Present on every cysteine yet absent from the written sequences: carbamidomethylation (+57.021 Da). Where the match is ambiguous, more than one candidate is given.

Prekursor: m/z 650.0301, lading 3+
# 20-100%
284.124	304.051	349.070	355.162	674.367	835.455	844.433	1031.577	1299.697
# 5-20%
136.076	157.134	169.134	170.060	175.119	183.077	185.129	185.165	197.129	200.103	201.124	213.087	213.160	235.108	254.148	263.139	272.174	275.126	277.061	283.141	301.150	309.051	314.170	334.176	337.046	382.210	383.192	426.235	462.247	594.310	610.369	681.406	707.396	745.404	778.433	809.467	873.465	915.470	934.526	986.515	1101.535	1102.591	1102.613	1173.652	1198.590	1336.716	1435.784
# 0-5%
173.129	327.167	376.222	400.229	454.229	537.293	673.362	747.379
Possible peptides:
* AQTVLVYAAPVGAIGHQPR (0.99)
Mods: none
Elemental formula: C88H142N26O24
Calculated mass: 1947.0690 Da
Error: -0.3 ppm
Cleavages seen: 16 of 18
Source protein: Uncharacterized protein (SRIMR7_32415, A0ABY3ZBQ8)
Residues: 227-245
Peak annotations: y1 175.12, y2 272.17, y3 400.23, y4 537.29, y5 594.31, y6 707.40, y7 778.43, y8 835.46, y9 934.53, y10 1031.58, y11 1102.61, y12 1173.65, y13 1336.72, y14 1435.78, b2 200.10, b3 301.15, b2-NH3 183.08, b3-H2O 283.14, b3-NH3 284.12, b4-H2O 382.21, b4-NH3 383.19, AI-CO internal 157.13, PV-CO internal 169.13, TV-CO internal 173.13, AI internal 185.13, VL-CO internal 185.17, PV internal 197.13, TV internal 201.12, VL internal 213.16, YA internal 235.11, PVG internal 254.15, VY internal 263.14, VYA internal 334.18, LVY internal 376.22, Y immonium 136.08

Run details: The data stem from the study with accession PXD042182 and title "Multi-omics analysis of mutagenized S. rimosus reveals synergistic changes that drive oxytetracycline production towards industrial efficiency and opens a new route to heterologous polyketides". The sample derives from Streptomyces rimosus subsp. rimosus. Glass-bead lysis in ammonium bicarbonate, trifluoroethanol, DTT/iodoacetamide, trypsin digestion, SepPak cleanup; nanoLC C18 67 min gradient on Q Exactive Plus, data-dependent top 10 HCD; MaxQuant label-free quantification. Sample conditions: material: cells. The sample was digested using trypsin. Peaks come from MaxQuant's processed lists, in which most multiply charged fragments are given as 1+.